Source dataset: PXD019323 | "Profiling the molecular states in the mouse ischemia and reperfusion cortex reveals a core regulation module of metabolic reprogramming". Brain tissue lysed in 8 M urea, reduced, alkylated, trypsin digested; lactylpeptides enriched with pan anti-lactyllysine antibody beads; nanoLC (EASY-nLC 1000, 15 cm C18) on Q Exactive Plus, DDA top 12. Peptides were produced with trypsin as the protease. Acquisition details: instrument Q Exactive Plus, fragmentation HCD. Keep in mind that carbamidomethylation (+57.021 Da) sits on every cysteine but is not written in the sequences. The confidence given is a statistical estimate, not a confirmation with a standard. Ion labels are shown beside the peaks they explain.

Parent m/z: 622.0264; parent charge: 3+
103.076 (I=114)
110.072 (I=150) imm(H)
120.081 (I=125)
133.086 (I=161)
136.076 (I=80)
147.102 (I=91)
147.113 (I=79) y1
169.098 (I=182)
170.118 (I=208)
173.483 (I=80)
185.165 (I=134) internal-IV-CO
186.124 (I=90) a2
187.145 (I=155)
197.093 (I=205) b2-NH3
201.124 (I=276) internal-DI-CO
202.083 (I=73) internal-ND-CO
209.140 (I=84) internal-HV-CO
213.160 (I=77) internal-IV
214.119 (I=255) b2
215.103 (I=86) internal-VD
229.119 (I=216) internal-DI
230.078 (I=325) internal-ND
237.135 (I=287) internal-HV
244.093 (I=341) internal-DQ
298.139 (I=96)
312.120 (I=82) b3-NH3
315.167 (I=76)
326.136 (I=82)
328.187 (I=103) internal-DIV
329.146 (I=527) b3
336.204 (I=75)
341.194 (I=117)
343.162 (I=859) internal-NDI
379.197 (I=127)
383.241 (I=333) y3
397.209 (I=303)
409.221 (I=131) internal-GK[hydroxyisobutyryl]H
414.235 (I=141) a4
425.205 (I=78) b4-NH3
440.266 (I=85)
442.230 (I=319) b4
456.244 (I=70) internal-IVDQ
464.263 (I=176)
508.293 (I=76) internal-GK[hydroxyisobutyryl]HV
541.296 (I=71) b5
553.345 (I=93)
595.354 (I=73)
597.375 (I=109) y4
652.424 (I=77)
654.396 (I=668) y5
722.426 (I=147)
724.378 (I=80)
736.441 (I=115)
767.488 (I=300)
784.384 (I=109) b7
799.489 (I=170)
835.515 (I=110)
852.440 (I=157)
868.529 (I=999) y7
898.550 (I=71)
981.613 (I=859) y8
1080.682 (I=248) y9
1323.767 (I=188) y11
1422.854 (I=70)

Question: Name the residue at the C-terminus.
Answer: Lysine (K)

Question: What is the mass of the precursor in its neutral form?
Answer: Neutral mass: 1863.057 Da; formula: (m/z − 1.00728) × 3.

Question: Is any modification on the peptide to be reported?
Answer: Yes. Present: hydroxyisobutyrylation on K13.

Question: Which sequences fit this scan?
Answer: VNDIVDQVITIGK[hydroxyisobutyryl]HVK (confidence 0.90)

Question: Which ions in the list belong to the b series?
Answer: b2, b3, b4, b5 and b7.

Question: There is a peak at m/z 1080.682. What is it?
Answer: Peak m/z 1080.682 -> y9: the last 9 residues (VITIGKHVK), charge 1+.